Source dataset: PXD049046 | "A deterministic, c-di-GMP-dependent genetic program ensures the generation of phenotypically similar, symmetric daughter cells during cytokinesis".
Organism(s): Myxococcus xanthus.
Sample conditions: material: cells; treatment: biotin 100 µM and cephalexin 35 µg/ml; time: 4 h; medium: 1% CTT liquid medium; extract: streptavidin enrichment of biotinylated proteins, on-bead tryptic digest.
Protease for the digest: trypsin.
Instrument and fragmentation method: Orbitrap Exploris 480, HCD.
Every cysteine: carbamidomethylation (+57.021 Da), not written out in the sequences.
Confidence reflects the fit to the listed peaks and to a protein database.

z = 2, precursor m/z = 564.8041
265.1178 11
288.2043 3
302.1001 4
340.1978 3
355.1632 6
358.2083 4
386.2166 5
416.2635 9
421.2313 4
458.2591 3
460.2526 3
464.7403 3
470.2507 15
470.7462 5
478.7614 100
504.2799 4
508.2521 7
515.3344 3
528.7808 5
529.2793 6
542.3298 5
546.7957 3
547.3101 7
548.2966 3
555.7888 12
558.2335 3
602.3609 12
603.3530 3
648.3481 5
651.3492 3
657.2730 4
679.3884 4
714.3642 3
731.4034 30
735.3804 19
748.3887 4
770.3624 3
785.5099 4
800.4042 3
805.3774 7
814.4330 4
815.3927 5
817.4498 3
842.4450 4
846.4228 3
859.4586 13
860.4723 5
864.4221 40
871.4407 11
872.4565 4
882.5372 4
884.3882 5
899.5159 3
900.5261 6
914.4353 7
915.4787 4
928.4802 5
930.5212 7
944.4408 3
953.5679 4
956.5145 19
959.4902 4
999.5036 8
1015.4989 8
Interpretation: ATPQESVGALR (99%)
Formula: C47H81N15O17 | Monoisotopic mass: 1127.5935 Da | Precursor mass error: +0.1 ppm | Share of listed intensity explained: 47% | Bond coverage: 9 of 10 | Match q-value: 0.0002 | Neutral mass: 1127.594 Da | Order not shown by the fragments: L10-R11
Assignments:
288.2043	y2
355.1632	internal PQE
416.2635	y4
421.2313	y8-H2O 2+
470.2507	y9-NH3 2+
478.7614	y9 2+
515.3344	y5
529.2793	y10 2+
555.7888	precursor-H2O 2+
602.3609	y6
714.3642	y7-NH3
731.4034	y7
770.3624	b8
842.4450	y8-NH3
859.4586	y8
956.5145	y9